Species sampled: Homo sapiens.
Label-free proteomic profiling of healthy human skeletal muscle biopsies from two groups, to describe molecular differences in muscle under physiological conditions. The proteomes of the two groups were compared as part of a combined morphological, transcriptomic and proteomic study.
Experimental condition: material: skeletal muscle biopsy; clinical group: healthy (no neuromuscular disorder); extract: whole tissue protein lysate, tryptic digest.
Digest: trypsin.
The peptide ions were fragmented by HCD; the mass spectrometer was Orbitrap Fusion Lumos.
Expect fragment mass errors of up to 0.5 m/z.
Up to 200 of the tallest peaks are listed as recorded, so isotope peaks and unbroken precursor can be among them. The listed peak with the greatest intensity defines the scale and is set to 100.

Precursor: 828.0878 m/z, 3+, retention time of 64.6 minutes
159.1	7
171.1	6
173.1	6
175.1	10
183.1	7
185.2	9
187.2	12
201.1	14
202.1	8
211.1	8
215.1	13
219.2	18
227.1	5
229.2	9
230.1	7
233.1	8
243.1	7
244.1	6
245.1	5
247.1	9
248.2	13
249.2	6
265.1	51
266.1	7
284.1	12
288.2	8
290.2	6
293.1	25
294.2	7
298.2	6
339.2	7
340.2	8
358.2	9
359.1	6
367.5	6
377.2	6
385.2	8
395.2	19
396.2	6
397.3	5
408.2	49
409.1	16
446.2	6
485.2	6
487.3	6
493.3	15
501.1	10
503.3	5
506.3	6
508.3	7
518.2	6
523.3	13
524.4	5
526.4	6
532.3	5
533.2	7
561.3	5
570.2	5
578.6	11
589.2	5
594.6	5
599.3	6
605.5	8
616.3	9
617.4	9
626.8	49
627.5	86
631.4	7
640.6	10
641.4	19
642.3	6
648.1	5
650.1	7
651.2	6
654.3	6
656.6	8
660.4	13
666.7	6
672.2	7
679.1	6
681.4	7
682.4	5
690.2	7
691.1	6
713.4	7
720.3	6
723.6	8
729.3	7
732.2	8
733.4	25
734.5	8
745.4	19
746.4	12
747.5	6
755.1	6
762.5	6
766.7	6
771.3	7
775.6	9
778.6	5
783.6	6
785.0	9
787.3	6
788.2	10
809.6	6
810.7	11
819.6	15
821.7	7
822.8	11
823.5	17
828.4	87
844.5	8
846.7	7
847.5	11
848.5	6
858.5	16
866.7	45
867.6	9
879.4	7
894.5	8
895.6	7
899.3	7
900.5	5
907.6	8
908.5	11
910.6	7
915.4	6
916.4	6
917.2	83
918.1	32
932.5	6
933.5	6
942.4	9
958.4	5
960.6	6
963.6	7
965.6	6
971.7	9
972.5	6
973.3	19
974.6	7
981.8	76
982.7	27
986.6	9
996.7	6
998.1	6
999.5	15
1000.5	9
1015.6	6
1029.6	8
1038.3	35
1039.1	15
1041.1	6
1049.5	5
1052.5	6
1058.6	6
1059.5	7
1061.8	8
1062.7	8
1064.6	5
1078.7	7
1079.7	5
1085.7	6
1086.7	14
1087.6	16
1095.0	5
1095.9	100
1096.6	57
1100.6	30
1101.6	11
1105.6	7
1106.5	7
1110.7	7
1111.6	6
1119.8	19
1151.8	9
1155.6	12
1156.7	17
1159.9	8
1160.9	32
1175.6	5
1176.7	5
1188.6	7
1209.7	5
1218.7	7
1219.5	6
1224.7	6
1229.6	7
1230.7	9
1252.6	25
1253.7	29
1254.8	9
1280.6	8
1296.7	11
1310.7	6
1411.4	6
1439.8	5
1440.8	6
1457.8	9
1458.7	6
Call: YEDLETSAELRIEAEPIQFTK (confidence 90%)
Chemical formula: C110H172N26O39 | Calculated mass: 2481.2275 Da | Intensity explained: 26% | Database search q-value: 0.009 | Protein: Titin (TTN, Q8WZ42) | Position in protein: 9745-9765 | Organism: Homo sapiens | Observed mass: 2481.242 Da
Marked peaks: 248.2 y2, 395.2 y3, 523.3 y4, 733.4 y6, 933.5 y8, 1062.7 y9, 1175.6 y10, 866.7 y15^2, 917.2 y16^2, 981.8 y17^2, 1095.9 y19^2, 293.1 b2, 408.2 b3, 775.6 b13^2, 377.2 y3-H2O, 1086.7 y19-H2O^2, 265.1 a2, 1038.3 y18^2 or b9, 396.2 y3 iso1, 409.1 b3 iso1, 524.4 y4 iso1, 734.5 y6 iso1